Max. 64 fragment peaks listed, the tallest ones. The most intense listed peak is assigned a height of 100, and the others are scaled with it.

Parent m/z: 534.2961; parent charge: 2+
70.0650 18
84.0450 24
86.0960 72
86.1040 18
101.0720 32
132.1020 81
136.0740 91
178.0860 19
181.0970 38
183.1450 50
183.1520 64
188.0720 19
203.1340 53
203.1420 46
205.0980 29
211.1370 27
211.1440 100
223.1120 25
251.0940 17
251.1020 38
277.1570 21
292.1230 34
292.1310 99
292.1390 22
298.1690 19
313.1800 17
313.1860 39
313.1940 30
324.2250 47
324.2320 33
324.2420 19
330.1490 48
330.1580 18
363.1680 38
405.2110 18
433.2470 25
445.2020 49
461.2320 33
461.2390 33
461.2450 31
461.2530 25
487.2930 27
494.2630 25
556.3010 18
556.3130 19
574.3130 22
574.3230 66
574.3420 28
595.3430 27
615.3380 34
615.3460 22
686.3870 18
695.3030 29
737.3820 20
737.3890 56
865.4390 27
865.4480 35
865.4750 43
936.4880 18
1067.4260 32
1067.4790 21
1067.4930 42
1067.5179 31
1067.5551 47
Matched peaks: {"y1": 132.10, "y2": 203.14, "y4": 494.26, "b2": 251.10, "b4": 461.24, "b5": 574.32, "b6": 737.39, "b7": 865.45, "b8": 936.49, "y3-H2O": 313.19, "b3-H2O": 330.15, "b5-H2O": 556.31, "a2": 223.11, "a4": 433.25, "int. PII": 324.23, "int. YQA": 363.17, "int. IYQ": 405.21, "int. PIIY": 487.29, "int. PIIYQA": 686.39, "P immonium": 70.07, "Q-NH3 immonium": 84.05, "L/I immonium": 86.10, "Q immonium": 101.07, "Y immonium": 136.07}
Suggested sequence: YSPIIYQAL, almost certain
Elemental formula: C52H78N10O14; Monoisotopic mass: 1066.5699 Da; Species: Homo sapiens; Order taken from the database: Y1-S2, P3-I4

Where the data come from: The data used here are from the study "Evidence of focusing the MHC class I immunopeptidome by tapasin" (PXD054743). Sample source (organism): Homo sapiens. Sample details: strain: LCL 721.220; material: B-lymphoblast cell line; genotype: HLA-B*44:05 with tapasin; extract: MHC class I immunoaffinity purified peptides, acid eluted; fraction: 4. Peptides analyzed as is, no protease digest. Acquisition instrument: TripleTOF 5600.